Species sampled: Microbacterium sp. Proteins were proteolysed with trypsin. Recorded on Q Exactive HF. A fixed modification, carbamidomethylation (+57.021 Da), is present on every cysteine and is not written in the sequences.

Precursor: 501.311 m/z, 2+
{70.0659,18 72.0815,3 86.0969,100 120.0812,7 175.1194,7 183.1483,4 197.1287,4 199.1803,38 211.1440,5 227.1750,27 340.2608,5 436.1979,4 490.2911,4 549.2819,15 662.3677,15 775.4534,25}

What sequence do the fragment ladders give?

The precursor at m/z 501.311 with charge 2+ has a neutral mass of 1000.607 Da.

The y ladder begins at 19.018 (water plus a proton) and is read from the C-terminus:
y1 175.1194: +156.1016 = R
y3 436.1979: +261.0785 = a gap that fits C(+57.02) + T, or M(+15.99) + N (order open)
y4 549.2819: +113.0840 = L/I
y5 662.3677: +113.0858 = L/I
y6 775.4534: +113.0857 = L/I
The last y ion falls 226.16 short of MH+, which corresponds to maybe L/I + L/I

The b-ion series, read from the N-terminus, with a start of 1.007 (one proton):
b2 227.1750: +226.1677 = maybe L/I + L/I
b3 340.2608: +113.0858 = L/I

So far the sequence reads <226.1677>LLL<261.0785>R, with masses in place of the unread parts. Leu and Ile weigh the same, so both are written L.

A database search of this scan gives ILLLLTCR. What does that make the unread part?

- IL: calculated 226.168, observed 226.1677
- TC[+57.0215]: calculated 261.078, observed 261.0785
Its calculated mass is 1000.610 Da, and the precursor gives 1000.607.

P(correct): 0.99
Ions assigned: {"imm(L/I)": 86.0969, "a2": 199.1803, "b2": 227.1750, "y6": 775.4534, "y4": 549.2819, "y5": 662.3677, "y1": 175.1194, "b3": 340.2608, "y3": 436.1979}